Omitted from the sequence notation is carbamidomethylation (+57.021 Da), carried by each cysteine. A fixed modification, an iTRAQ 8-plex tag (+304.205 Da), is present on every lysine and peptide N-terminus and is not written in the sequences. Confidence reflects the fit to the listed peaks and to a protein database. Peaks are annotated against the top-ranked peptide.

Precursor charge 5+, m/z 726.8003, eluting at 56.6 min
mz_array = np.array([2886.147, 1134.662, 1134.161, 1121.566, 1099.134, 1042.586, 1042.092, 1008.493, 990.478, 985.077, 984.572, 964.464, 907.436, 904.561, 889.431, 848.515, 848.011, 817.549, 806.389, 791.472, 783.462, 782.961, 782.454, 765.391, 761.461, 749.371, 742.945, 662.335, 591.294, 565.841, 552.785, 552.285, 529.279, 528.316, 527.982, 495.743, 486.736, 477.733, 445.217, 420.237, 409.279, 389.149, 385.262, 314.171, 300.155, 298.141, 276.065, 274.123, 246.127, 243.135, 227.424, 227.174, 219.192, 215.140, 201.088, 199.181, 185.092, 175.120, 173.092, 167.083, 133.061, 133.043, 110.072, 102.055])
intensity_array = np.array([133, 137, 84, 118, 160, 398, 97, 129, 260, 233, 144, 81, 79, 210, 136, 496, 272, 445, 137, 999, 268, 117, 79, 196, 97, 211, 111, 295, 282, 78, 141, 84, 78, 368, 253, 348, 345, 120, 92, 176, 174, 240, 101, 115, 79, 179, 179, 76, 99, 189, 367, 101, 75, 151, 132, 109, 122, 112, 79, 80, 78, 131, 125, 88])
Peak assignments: y1 (175.120), y3 (385.262), y4 (817.549), y4^2 (409.279), y7^2 (565.841), y10^2 (742.945), y11^2 (791.472), y11^3 (527.982), y12^2 (848.011), y13^2 (904.561), y14^2 (984.572), y15^2 (1042.092), y17^2 (1134.161), b1 (420.237), b3 (591.294), b4 (662.335), b5 (749.371), b6 (806.389), b7 (907.436), b8 (1008.493), b9 (1121.566), y11-H2O^2 (782.454), y11-NH3^2 (782.961), b7-H2O (889.431), b8-H2O (990.478), internal EA-CO (173.092), internal LL-CO (199.181), internal EA (201.088), internal LL (227.174), internal LE (243.135), internal CI-CO (246.127), internal CI (274.123), internal DC (276.065), internal ALD (300.155), internal LEA (314.171), internal LDC (389.149), imm. E (102.055), imm. C(cam) (133.043), y11^3 M+1 (528.316), y12^2 M+1 (848.515), y14^2 M+1 (985.077), y17^2 M+1 (1134.662)
Leading candidate: DGNASGTTLLEALDCILPPTRPTDKPLR
Chance of being right: 0.99
Also possible: none
PTMs: only the fixed ones
Share of listed intensity explained: 68%
Bonds covered: 19 of 27
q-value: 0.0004
Neutral mass: 3628.965 Da
Order taken from the database: G2-N3, L10-E11, A12-L13, P19-R21, P22-D24, P26-L27

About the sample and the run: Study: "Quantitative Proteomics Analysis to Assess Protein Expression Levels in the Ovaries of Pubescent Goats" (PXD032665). Derived from Capra hircus. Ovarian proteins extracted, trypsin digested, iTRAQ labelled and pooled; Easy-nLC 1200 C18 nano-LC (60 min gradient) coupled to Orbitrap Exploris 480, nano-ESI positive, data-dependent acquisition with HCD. The sample: strain: Anhui white goat; material: ovary; itraq mix: prepubertal and pubertal ovaries. Protease for the digest: trypsin.